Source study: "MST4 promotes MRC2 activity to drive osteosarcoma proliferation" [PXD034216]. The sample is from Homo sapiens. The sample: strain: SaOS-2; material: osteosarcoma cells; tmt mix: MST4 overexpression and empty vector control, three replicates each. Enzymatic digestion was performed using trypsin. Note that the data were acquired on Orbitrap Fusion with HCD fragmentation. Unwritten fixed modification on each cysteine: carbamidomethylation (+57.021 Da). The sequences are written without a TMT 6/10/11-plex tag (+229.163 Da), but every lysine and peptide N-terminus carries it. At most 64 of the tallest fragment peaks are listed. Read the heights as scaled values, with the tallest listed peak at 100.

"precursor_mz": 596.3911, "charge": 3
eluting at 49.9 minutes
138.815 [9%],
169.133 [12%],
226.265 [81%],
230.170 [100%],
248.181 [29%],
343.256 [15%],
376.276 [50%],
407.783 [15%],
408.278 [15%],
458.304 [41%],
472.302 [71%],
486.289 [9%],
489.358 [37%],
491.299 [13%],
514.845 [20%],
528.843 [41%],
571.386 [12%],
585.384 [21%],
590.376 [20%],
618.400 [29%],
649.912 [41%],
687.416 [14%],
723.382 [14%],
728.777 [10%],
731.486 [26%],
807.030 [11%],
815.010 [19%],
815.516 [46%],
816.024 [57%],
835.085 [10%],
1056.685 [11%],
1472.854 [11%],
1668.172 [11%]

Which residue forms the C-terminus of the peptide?
Residue: lysine (K).

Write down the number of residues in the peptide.
Length: 9 residues.

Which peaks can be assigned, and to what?
y1 at 376.276 | y2 at 489.358 | y3 at 618.400 | y4 at 731.486 | b1 at 343.256 | b3++ at 407.783 | b4++ at 472.302 | b5 at 1056.685 | b5++ at 528.843 | b6++ at 585.384 | b7++ at 649.912 | cleaved tag at 230.170

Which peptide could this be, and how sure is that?
LKNELLEIK - near certain

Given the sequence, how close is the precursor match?
Theoretical m/z 596.3918; mass error -1.2 ppm.

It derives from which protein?
Synaptotagmin-like protein 4 (SYTL4, Q96C24), residues 39 to 47.

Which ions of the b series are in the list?
b1, b3, b4, b5, b6 and b7.

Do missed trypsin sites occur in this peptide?
1, namely after K2.